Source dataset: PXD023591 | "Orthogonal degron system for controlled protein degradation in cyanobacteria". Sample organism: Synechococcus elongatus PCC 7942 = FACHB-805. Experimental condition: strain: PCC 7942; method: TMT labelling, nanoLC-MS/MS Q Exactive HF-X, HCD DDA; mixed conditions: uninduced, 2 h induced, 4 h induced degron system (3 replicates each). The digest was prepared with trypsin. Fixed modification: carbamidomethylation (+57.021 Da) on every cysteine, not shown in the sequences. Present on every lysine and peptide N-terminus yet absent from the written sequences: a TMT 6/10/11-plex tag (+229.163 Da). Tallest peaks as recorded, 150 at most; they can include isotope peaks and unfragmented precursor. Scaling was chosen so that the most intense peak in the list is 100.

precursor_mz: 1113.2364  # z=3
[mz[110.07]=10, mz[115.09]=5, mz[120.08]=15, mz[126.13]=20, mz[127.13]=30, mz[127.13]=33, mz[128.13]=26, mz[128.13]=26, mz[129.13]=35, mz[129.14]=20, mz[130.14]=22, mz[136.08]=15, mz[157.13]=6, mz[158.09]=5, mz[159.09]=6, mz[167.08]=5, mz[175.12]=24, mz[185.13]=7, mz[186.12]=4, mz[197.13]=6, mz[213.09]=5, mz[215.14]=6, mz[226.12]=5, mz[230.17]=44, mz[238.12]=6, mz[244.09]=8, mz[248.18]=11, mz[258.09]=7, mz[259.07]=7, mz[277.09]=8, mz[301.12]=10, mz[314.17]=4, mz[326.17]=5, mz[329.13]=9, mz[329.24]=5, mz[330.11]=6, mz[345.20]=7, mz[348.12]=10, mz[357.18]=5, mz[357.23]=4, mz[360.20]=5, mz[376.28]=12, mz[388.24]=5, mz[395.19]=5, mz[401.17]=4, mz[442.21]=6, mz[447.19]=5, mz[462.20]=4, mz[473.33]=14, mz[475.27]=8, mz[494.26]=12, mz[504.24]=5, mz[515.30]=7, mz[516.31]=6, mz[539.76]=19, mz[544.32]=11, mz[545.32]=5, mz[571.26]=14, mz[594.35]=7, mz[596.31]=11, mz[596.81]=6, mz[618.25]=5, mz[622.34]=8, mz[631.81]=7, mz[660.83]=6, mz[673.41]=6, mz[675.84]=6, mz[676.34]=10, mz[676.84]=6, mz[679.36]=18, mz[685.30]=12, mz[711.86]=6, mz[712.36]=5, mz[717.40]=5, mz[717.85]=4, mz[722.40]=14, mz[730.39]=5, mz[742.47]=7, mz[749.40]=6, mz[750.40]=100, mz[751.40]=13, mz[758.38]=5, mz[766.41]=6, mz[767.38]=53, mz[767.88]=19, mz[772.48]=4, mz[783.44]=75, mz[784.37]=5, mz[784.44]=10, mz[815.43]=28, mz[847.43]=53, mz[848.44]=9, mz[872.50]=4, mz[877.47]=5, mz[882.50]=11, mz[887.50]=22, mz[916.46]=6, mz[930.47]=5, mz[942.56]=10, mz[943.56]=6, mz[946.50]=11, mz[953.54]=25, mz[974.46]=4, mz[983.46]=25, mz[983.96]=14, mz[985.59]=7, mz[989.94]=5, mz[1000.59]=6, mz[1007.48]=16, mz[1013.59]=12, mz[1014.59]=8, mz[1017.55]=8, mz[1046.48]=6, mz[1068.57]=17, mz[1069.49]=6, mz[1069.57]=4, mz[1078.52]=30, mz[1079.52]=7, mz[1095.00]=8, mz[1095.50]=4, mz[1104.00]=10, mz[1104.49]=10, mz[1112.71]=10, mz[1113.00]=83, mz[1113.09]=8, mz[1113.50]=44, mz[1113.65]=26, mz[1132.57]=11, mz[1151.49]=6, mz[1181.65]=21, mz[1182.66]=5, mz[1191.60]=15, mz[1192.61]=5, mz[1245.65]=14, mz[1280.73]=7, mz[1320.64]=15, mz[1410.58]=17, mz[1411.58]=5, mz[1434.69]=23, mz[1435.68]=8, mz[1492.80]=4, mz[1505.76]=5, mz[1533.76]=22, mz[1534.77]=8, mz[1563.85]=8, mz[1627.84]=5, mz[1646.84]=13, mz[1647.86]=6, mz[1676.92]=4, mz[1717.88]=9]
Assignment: GTSFGAPCALENVLAEM[Oxidation]VIDAVPSIEM[Oxidation]VR (confidence 99%)
Modifications: oxidation on M17 and oxidation on M27; Elemental formula: C141[13C]4H238N35[15N]O47S3; Precursor error: +8.0 ppm; Backbone bonds with an ion: 19 of 28; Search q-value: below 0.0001; Neutral mass: 3336.687 Da; Residues whose order the peaks leave open: G1-T2, P7-C8, E16-V18, P23-V28
Identified fragments: 120.08 = immonium F, 126.13 = reporter ion, 127.13 = reporter ion, 127.13 = reporter ion, 128.13 = reporter ion, 128.13 = reporter ion, 129.13 = reporter ion, 129.14 = reporter ion, 130.14 = reporter ion, 158.09 = y1-NH3, 175.12 = y1, 226.12 = internal-GAP, 230.17 = tag ion, 314.17 = internal-ALE, 329.13 = internal-APC, 330.11 = internal-AEM[Oxidation]-H2O, 348.12 = internal-AEM[Oxidation], 357.18 = internal-LEN, 357.23 = y3-CH4SO, 388.24 = b2, 442.21 = internal-PCAL, 447.19 = internal-AEM[Oxidation]V, 475.27 = b3, 571.26 = internal-PCALE, 622.34 = b4, 679.36 = b5, 685.30 = internal-PCALEN, 722.40 = a6, 750.40 = b6, 751.40 = b6 iso1, 783.44 = y7-CH4SO, 784.44 = y7-CH4SO iso1, 847.43 = y7, 848.44 = y7 iso1, 882.50 = y8-CH4SO, 946.50 = y8, 953.54 = y9-CH4SO, 1007.48 = b8, 1017.55 = y9, 1068.57 = y10-CH4SO, 1069.57 = y10-CH4SO iso1, 1078.52 = b9, 1079.52 = b9 iso1, 1132.57 = y10, 1181.65 = y11-CH4SO, 1182.66 = y11-CH4SO iso1, 1191.60 = b10, 1192.61 = b10 iso1, 1245.65 = y11, 1280.73 = y12-CH4SO, 1320.64 = b11, 1434.69 = b12, 1435.68 = b12 iso1, 1505.76 = a13, 1533.76 = b13, 1534.77 = b13 iso1, 1627.84 = y15-CH4SO, 1646.84 = b14, 1647.86 = b14 iso1, 1717.88 = b15
Likely interfering peptide: HNLPADWSEAAIAALTDLAQTADANAIQGR (3+, m/z 1111.92): 360.20 = y3, 544.32 = y5, 594.35 = b3, 877.47 = b6